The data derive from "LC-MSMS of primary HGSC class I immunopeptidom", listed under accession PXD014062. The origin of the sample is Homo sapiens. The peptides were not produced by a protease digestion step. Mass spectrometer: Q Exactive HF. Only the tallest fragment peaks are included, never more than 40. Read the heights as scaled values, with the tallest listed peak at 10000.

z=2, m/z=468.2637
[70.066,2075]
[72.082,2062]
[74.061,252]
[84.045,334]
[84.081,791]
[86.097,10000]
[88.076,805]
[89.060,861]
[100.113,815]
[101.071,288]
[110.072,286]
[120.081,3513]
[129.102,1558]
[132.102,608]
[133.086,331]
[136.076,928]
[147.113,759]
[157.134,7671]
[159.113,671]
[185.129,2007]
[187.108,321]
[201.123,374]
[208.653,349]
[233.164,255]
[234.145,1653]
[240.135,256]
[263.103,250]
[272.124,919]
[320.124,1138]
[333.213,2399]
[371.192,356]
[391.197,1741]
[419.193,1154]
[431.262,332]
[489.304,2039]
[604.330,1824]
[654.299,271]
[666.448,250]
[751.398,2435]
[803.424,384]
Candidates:
* ALFDGVVSK (prob. 0.99)
Modified residues: none
Chemical formula: C43H70N10O13
Calculated monoisotopic mass: 934.5124 Da
Precursor mass error: +0.5 ppm
Backbone bonds with an ion: 6 of 8
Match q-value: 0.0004
Organism: Homo sapiens
Labelled peaks: 72.082 immonium V; 84.081 immonium K-NH3; 86.097 immonium L/I; 120.081 immonium F; 129.102 y1-H2O+; 147.113 y1+; 157.134 a2+; 159.113 internal-VS-CO; 185.129 b2+; 187.108 internal-VS; 234.145 y2+; 263.103 internal-FD; 272.124 internal-DGV; 320.124 internal-FDG; 333.213 y3+; 371.192 internal-DGVV; 419.193 internal-FDGV; 489.304 y5+; 604.330 y6+; 751.398 y7+